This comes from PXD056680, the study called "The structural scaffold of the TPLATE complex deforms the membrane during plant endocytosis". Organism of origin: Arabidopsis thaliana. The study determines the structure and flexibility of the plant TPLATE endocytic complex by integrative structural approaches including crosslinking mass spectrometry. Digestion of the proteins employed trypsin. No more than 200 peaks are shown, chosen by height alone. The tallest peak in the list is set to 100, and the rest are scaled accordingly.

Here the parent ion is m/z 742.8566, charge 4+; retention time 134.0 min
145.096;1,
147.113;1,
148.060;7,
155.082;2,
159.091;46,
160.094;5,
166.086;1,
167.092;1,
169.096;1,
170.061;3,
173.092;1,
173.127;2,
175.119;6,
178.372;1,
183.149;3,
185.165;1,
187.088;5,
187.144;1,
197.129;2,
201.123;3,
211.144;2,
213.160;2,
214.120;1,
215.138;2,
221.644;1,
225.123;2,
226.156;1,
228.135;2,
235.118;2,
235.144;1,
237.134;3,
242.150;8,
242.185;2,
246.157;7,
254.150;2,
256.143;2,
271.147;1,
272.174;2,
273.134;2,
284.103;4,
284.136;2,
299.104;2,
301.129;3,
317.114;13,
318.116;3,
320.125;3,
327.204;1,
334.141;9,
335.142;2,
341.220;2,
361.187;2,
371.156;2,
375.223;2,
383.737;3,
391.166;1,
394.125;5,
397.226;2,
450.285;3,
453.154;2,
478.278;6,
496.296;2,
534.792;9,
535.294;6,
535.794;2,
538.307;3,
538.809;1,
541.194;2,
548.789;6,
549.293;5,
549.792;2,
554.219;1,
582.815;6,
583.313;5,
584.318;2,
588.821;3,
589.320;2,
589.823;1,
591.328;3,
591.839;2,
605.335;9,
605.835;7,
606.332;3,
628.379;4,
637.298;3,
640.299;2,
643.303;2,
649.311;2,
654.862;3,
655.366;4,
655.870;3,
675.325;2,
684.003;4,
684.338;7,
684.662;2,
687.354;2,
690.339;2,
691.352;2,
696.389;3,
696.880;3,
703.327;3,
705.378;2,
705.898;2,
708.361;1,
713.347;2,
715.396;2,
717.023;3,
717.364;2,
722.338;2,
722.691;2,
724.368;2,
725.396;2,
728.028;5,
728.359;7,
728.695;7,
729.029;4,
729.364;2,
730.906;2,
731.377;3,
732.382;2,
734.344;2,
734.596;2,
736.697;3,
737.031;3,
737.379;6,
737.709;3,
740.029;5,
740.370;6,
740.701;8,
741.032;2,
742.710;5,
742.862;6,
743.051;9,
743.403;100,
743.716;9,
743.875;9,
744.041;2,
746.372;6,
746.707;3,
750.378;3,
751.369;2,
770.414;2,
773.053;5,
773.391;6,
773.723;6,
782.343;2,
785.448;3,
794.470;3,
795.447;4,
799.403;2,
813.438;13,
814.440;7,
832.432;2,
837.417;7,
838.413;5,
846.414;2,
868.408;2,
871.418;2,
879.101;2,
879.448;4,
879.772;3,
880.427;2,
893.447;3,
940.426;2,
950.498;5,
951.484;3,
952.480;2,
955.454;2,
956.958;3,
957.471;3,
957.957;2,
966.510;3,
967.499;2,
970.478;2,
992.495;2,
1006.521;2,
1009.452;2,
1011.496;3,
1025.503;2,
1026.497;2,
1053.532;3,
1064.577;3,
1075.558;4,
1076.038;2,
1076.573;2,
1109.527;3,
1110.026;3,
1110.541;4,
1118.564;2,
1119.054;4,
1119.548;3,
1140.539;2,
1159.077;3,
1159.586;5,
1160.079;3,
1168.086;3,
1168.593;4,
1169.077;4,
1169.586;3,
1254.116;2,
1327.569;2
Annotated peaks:
148.060: y1
159.091: imm. W
160.094: imm. W isotope
225.123: b2-NH3
242.150: b2
334.141: y2
335.142: y2 isotope
341.220: b3
397.226: PWL internal
450.285: a4
478.278: b4
496.296: PWLV internal
548.789: b9 2+
549.293: b9 2+ isotope
549.792: b9 2+ 2nd isotope
605.335: b10 2+
605.835: b10 2+ isotope
606.332: b10 2+ 2nd isotope
654.862: b11 2+
684.003: b18 3+
684.338: b18 3+ isotope
696.389: b12-H2O 2+
696.880: b12-NH3 2+
705.378: b12 2+
717.023: b19 3+
717.364: b19 3+ isotope
732.382: PTHPWL internal
742.862: precursor 4+
785.448: a7
813.438: b7
814.440: b7 isotope
879.101: b23 3+
893.447: b8-NH3
956.958: b17 2+
1025.503: b18 2+
1109.527: b20-H2O 2+
1110.026: b20-H2O 2+ isotope
1118.564: b20 2+
1159.077: b21-H2O 2+
1159.586: b21-NH3 2+
1160.079: b21-NH3 2+ isotope
1168.086: b21 2+
1168.593: b21 2+ isotope
First choice: IQVHPTHPWLVTADDSDHVSVWNWE, almost certain, 99%
Elemental formula: C136H190N36O40
Monoisotopic mass: 2967.3940 Da
Intensity explained: 28%
Bond coverage: 15 of 24
Observed mass: 2967.397 Da
Termini: one end was not made by the enzyme
Order not shown by the fragments: I1-Q2, P5-H7, P8-W9, A13-D17, W22-N23